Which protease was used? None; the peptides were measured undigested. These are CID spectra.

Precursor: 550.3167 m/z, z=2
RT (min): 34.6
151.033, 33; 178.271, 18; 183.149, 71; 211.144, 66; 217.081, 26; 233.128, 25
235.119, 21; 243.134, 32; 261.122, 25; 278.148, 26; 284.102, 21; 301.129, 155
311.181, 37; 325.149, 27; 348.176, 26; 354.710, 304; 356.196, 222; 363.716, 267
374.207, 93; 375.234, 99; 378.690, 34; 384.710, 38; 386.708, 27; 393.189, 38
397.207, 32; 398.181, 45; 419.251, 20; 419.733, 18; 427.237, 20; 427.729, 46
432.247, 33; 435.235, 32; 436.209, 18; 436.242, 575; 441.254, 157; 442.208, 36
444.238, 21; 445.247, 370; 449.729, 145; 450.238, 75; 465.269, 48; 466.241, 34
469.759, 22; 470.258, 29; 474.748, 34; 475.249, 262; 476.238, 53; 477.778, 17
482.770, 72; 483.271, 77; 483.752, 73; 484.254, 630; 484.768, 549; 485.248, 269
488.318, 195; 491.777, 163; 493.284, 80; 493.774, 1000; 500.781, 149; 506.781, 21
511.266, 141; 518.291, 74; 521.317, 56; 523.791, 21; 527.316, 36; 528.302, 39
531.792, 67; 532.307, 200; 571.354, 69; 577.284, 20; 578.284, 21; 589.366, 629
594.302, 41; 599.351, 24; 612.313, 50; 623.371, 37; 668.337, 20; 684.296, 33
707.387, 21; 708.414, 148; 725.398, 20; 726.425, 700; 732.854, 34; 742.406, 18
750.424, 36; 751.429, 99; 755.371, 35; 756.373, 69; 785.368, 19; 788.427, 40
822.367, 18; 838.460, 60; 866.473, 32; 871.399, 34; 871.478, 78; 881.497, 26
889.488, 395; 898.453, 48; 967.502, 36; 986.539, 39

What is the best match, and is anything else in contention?
LPYHTLRTV, 0.99

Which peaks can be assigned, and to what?
  493.774 y8 2+
  726.425 y6
  589.366 y5
  436.242 y7-H2O 2+
  484.768 y8-H2O 2+
  889.488 y7
  445.247 y7 2+
  354.710 y6-H2O 2+
  363.716 y6 2+
  356.196 b3-H2O
  488.318 y4
  491.777 b8 2+
  441.254 b7 2+
  301.129 int(YH)
  708.414 y6-H2O
  511.266 b4
  375.234 y3
  374.207 b3
  871.478 y7-H2O
  483.271 a4
  482.770 b8-H2O 2+
  183.149 a2
  571.354 y5-H2O
  211.144 b2
  612.313 b5
  398.181 int(PYH)
  594.302 b5-H2O
  986.539 y8
  432.247 b7-H2O 2+
  881.497 b7
  261.122 int(PY)
  233.128 int(PY-CO)
  707.387 b6-H2O
  725.398 b6
Likely co-fragmented peptide: GPRPITQSEL/2 at m/z 549.30, with b3 311.181, y3 348.176, b5 521.317, y5 577.284, b7 750.424